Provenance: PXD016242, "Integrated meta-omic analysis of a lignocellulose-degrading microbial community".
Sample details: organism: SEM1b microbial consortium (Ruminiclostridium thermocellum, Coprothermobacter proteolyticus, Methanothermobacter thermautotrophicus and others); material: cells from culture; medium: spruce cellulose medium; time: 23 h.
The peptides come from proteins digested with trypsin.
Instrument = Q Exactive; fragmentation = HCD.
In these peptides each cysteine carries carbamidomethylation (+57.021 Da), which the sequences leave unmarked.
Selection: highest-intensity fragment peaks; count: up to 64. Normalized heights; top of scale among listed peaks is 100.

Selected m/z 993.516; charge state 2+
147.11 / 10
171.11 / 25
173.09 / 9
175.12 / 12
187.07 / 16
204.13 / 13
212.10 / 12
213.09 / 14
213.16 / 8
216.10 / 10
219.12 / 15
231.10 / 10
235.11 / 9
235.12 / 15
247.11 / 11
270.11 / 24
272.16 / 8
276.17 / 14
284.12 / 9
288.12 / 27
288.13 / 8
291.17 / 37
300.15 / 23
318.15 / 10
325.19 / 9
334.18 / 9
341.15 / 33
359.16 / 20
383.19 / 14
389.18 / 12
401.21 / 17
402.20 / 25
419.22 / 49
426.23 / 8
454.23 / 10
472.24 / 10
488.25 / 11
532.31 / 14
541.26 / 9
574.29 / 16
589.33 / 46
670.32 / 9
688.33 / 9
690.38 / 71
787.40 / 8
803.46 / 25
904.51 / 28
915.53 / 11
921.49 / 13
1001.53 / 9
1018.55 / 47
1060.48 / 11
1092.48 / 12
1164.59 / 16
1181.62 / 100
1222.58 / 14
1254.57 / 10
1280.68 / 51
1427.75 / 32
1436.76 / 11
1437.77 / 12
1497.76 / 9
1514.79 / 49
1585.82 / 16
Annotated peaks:
147.11: y1
171.11: b2
173.09: internal TA
187.07: internal GE
204.13: y2
213.09: internal ET-H2O
216.10: internal NT
231.10: internal ET
235.11: internal SF
270.11: internal GET-H2O
272.16: a3
288.12: internal GET
291.17: y3
300.15: b3
334.18: internal SFV
359.16: internal GETA
383.19: b4-H2O
401.21: y4-H2O
402.20: y4-NH3
419.22: y4
454.23: b5-H2O
472.24: b5
532.31: y5
541.26: b6-H2O
589.33: y6
688.33: b7-H2O
690.38: y7
787.40: b8-H2O
803.46: y8
904.51: y9
1001.53: y10-NH3
1018.55: y10
1164.59: y11-NH3
1181.62: y11
1280.68: y12
1427.75: y13
1497.76: y14-NH3
1514.79: y14
1585.82: y15
Putative peptide: IGETASFVYNTITGIQSGK (confidence 99%)
Mods: none; Chemical formula: C88H140N22O30; Monoisotopic mass: 1985.0106 Da; Backbone bonds with an ion: 17 of 18; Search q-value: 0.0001; Protein match: Branched-chain-amino-acid aminotransferase (Cthe_0856, A3DDR1); Neutral mass: 1985.017 Da